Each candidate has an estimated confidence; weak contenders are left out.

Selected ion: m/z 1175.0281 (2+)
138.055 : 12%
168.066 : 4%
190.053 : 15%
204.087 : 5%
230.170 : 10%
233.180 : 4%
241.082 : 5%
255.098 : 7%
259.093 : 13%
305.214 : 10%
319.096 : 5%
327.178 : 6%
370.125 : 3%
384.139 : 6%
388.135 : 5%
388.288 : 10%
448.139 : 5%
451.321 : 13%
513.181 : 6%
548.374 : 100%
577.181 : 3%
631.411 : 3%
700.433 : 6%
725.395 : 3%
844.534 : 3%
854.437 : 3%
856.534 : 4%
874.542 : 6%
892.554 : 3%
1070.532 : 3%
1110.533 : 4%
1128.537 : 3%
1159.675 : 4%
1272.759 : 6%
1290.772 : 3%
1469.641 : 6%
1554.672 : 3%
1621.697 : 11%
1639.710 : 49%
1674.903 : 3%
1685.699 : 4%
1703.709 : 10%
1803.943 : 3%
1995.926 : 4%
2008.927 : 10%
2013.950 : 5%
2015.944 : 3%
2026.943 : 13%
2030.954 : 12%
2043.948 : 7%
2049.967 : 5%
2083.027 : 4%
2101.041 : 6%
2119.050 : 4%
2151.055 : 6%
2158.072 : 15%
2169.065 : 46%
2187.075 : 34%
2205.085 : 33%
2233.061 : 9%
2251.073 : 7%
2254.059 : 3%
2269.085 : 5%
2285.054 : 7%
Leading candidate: (ac)-M(ox)EEESGEELGLDRST(ph)PK(tmtpro)
Match probability: 85%
Could also be: (ac)-M(ox)EEESGEELGLDRS(ph)TPK(tmtpro) (prob. 15%)
Localization is not certain.
Calculated mass: 2348.0415 Da
Error: +0.0 ppm
Cleavages seen: 6 of 16
Precursor neutral mass: 2348.042 Da
Residues whose order the peaks leave open: S5-T15
What each peak is, assuming the first: 548.374 (y2); 190.053 (b1); 451.321 (y1); 2030.954 (y15); 305.214 (intact tag); 1703.709 (b15-H3PO4); 255.098 (b2-CH4SO); 1469.641 (b13-CH4SO); 874.542 (y5-H3PO4); 384.139 (b3-CH4SO); 513.181 (b4-CH4SO); 1272.759 (y9-H3PO4); 319.096 (b2); 448.139 (b3); 388.135 (internal-EEE); 2013.950 (y15-NH3); 1159.675 (y8-H3PO4); 1803.943 (y14-H3PO4); 631.411 (y3-H3PO4); 577.181 (b4); 370.125 (internal-EEE-H2O); 1674.903 (y13-H3PO4)

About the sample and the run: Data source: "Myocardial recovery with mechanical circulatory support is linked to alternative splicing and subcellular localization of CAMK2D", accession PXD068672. Biological source: Homo sapiens. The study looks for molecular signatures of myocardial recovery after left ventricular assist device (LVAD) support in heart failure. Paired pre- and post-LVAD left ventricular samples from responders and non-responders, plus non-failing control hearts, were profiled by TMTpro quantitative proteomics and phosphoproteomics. SP3 digestion with Lys-C/trypsin, serial TiO2 then Fe-NTA phosphopeptide enrichment, TMTpro labelling, high-pH reversed-phase fractionation into 12 fractions, nanoLC C18 on Q Exactive HF-X, MS2 by HCD. Conditions of this sample: material: left ventricular myocardium. Enzymatic digestion was performed using trypsin. The peptides were measured on Q Exactive HF-X. Charge deconvolution was applied to those fragments whose charge was readable.